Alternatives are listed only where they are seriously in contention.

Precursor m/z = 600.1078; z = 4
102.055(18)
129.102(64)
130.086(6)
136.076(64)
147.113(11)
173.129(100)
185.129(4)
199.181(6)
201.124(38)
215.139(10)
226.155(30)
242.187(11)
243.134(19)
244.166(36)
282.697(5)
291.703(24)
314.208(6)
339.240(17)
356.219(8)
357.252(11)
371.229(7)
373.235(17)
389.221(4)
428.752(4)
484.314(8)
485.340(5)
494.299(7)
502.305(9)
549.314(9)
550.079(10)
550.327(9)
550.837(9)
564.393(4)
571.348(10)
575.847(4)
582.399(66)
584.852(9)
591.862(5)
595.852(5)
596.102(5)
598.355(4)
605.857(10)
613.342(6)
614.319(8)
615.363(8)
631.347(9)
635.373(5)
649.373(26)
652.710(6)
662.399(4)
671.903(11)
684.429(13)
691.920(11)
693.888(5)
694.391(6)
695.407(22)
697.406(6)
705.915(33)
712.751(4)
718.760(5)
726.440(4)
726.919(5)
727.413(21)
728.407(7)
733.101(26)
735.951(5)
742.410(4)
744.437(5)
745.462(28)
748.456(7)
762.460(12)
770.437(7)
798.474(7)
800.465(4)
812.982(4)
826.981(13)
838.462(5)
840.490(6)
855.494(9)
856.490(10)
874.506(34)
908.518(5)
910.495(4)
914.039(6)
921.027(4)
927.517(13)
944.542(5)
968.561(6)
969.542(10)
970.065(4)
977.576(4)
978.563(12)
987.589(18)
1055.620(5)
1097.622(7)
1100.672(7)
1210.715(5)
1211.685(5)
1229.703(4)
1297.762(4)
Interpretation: SILKELNEKIEIIEYPKLPK (99%)
Modifications: none; Theoretical neutral mass: 2396.3930 Da; Share of listed intensity explained: 80%; Bond coverage: 17 of 19; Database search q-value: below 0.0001; From protein: NanoRNase/pAp phosphatase (C-di-AMP/oligoRNAs hydrolase) (MMP0244, Q6M0M6); Organism: Methanococcus maripaludis; Observed mass: 2396.402 Da; Stretches of unproven order: S1-I2, P16-K17
Fragment annotation: 173.129 = a2, 582.399 = y5, 129.102 = y1-H2O, 136.076 = imm(Y), 201.124 = b2, 244.166 = y2, 874.506 = y7, 705.915 = b12++, 226.155 = y2-H2O, 745.462 = y6, 733.101 = y18+++, 649.373 = b11++, 291.703 = y5++, 695.407 = y17+++, 243.134 = internal EL, 102.055 = imm(E), 987.589 = y8, 373.235 = y6++, 339.240 = y3-H2O, 826.981 = b14++, 684.429 = b6, 927.517 = b8, 762.460 = b13++, 978.563 = y16++, 147.113 = y1, 357.252 = y3, 671.903 = y11++, 242.187 = internal LK, 856.490 = y7-H2O, 215.139 = internal EL-CO, 571.348 = b5, 550.079 = y18++++, 550.327 = y18++++ M+1, 584.852 = b10++, 550.837 = y9++, 502.305 = internal YPKL, 356.219 = internal IEI, 615.363 = y10++, 484.314 = internal ILKE, 494.299 = y8++, 1100.672 = y9, 371.229 = internal LKE, 798.474 = b7, 652.710 = y16+++, 314.208 = b3, 130.086 = y1-NH3, 697.406 = b12-NH3++, 914.039 = y15++, 1055.620 = b9, 908.518 = b15++, 718.760 = b18+++, 735.951 = y12++, 596.102 = precursor-NH3++++ M+1, 595.852 = precursor-NH3++++, 910.495 = b8-NH3, 428.752 = y7-H2O++, 575.847 = b10-H2O++, 389.221 = internal YPK, 800.465 = y13++

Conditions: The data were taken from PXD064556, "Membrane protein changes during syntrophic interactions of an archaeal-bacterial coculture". The study covers Nitratidesulfovibrio vulgaris str. Hildenborough and Methanococcus maripaludis S2. Conditions of this sample: treatment: monoculture; material: whole cells; medium: CCMA medium, anaerobic, 37 °C; time: stationary phase. The proteins had been digested by trypsin. Acquisition: HCD on Orbitrap Exploris 480.